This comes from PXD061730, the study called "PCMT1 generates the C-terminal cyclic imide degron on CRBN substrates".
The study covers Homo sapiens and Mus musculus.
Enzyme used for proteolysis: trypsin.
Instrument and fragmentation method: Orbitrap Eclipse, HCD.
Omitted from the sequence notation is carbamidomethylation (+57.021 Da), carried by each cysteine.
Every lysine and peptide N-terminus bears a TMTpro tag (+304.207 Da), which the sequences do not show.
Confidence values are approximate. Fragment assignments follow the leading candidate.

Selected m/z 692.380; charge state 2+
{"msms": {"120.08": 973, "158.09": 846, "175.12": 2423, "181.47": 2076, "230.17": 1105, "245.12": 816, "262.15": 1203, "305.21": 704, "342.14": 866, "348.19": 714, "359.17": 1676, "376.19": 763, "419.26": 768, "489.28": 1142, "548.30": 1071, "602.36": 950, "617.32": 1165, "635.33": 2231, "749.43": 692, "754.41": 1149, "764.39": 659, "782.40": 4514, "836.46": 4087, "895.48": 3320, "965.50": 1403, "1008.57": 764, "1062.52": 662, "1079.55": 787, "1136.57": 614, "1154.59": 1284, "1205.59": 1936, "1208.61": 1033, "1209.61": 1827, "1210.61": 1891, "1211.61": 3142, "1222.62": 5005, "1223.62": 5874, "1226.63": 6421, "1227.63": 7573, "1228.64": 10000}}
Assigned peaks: y1 (175.12) | y2 (262.15) | y3 (376.19) | y4 (489.28) | y5 (602.36) | y6 (749.43) | y7 (836.46) | y8 (965.50) | b1 (419.26) | b2 (548.30) | b3 (635.33) | b4 (782.40) | b5 (895.48) | b6 (1008.57) | y1-17 (158.09) | y2-17 (245.12) | y3-17 (359.17) | b3-18 (617.32) | b4-18 (764.39) | a4 (754.41) | int SFL (348.19) | imm F (120.08) | intact tag (305.21)
Proposed peptide: NESFLLNSR, probability 99%
Modified residues: only the fixed ones; Chemical formula: C54[13C]7H99N15[15N]2O19; Calculated monoisotopic mass: 1382.7479 Da; Share of listed intensity explained: 40%; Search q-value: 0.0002; Observed mass: 1382.745 Da